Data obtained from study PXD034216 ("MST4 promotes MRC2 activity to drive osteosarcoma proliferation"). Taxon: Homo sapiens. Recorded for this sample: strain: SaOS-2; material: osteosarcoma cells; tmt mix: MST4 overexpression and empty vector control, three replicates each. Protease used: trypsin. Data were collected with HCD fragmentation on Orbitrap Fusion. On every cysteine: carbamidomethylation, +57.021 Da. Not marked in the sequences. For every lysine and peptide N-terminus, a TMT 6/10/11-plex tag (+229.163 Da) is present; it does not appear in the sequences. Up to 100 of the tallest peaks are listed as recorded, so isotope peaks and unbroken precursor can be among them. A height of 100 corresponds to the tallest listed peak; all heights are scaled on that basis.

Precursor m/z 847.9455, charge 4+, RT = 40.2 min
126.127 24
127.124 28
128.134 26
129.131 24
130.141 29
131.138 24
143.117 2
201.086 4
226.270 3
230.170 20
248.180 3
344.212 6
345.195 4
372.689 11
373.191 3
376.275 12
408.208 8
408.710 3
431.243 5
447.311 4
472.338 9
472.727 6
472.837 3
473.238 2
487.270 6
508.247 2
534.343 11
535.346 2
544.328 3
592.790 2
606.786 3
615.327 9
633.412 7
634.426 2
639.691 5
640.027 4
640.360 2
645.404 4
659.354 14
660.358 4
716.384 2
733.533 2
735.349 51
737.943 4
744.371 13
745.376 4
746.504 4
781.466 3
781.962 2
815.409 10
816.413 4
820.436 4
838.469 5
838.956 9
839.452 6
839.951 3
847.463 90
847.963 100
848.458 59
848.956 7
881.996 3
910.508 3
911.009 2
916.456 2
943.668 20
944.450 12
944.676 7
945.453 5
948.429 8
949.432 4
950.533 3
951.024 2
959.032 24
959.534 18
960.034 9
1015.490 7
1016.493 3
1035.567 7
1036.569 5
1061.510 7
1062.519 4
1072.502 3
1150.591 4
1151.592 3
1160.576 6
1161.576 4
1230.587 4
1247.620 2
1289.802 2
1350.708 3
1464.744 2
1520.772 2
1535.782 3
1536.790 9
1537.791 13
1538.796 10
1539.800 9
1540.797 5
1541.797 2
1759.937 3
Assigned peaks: 376.275 y1 +K, 733.533 y2 +K, 943.668 y4 +PL, 472.338 y4++, 1289.802 y7 +CSV, 645.404 y7++, 737.943 y9++ +GQ, 781.466 y10++ +S, 838.469 y11++ +N, 881.996 y12++ +S, 910.508 y13++ +G, 959.032 y14++ +P, 639.691 y14+++, 345.195 b1 +D, 487.270 b3 +AA, 615.327 b4 +Q, 744.371 b5 +E, 815.409 b6 +A, 944.450 b7 +E, 1015.490 b8 +A, 1072.502 b9 +G, 1230.587 b11 +TG, 950.533 y14-NH3++, 916.456 a7, 230.170 whole tag, 126.127 reporter ion, 127.124 reporter ion, 128.134 reporter ion, 129.131 reporter ion, 130.141 reporter ion, 131.138 reporter ion, 472.837 y4++ M+1, 640.027 y14+++ M+1, 640.360 y14+++ M+2, 745.376 b5 M+1, 781.962 y10++ M+1, 816.413 b6 M+1, 911.009 y13++ M+1, 944.676 y4 M+1, 945.453 b7 M+1, 959.534 y14++ M+1, 960.034 y14++ M+2, 1016.493 b8 M+1
Peptide: DAAQEAEAGTGLEPGSNSGQCSVPLKK
Conf.: secure, 99%
Modifications: only the fixed ones | Molecular formula: C134[13C]12H241N36[15N]3O50S | Precursor error: -0.6 ppm | Explained intensity: 42% | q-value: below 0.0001 | Organism: Homo sapiens | Neutral mass: 3387.753 Da